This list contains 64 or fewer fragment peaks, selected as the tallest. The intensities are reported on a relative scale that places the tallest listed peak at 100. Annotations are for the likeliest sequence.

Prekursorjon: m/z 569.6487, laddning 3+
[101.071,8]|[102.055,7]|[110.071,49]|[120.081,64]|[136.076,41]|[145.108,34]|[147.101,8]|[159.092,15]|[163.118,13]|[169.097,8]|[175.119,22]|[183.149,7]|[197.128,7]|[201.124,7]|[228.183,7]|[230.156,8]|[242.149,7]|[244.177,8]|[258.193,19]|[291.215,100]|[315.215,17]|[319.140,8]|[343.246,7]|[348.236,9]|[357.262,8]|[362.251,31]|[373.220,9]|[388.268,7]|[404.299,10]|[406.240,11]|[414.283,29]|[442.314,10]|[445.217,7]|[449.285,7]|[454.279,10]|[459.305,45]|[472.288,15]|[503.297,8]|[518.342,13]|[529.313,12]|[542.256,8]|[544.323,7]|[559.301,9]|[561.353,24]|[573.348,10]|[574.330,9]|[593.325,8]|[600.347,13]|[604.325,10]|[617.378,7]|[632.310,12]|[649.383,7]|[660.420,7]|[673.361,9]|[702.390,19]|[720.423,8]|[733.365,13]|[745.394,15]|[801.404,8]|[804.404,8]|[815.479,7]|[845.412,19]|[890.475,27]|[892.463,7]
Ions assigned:
  291.215 y1 +K(itraq4)
  362.251 y2 +A
  459.305 y3 +P
  230.156 y3^2+
  315.215 b2 +(itraq4)-AV
  414.283 b3 +V
  561.353 b4 +F
  660.420 b5 +V
  890.475 b7 +DD
  120.081 immonium F
  145.108 cleaved tag
Suggested sequence: (itraq4)-AVVFVDDLNMPAK(itraq4)
P(correct): 99%
Elemental formula: C72[13C]6H127N17[15N]2O21S
Theoretical neutral mass: 1705.9317 Da
Error: -4.3 ppm
Cleavages seen: 8 of 12
Organism: Mus musculus
Neutral mass: 1705.924 Da

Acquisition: The sample derives from Mus musculus. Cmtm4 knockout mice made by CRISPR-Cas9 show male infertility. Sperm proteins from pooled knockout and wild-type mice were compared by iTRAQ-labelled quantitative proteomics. Sample conditions: material: sperm; itraq mix: Cmtm4 knockout and wild type. Peptides were produced with trypsin as the protease. Instrument: Q Exactive.